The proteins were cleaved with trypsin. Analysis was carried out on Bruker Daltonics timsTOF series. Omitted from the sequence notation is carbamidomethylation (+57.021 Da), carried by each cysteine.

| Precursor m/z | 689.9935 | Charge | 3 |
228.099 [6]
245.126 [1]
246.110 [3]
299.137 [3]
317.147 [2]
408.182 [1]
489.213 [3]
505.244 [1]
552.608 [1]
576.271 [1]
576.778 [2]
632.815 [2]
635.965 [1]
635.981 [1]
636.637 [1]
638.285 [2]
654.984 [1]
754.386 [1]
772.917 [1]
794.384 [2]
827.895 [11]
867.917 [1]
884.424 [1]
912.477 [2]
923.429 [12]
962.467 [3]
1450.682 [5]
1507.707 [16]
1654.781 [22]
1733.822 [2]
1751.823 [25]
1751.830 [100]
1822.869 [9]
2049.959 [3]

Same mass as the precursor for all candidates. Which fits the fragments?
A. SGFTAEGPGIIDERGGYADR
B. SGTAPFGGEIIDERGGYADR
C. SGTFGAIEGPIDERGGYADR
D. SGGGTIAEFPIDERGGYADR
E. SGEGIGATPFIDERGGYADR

SGTAPFGGEIIDERGGYADR, choice B. Count the b and y ions that match: 6 for A, 14 for B, 7 for C, 5 for D and 5 for E.

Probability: 99%
Peaks accounted for:
638.285 → y(6)
794.384 → y(7)
923.429 → y(8)
576.271 → y(10)^2
632.815 → y(11)^2
1450.682 → y(13)
1507.707 → y(14)
1654.781 → y(15)
827.895 → y(15)^2
1751.830 → y(16)
1822.869 → y(17)
962.467 → y(18)^2
246.110 → b(3)
317.147 → b(4)
1733.822 → y(16)-18
867.917 → y(16)-17^2
228.099 → b(3)-18
299.137 → b(4)-18
245.126 → internal PF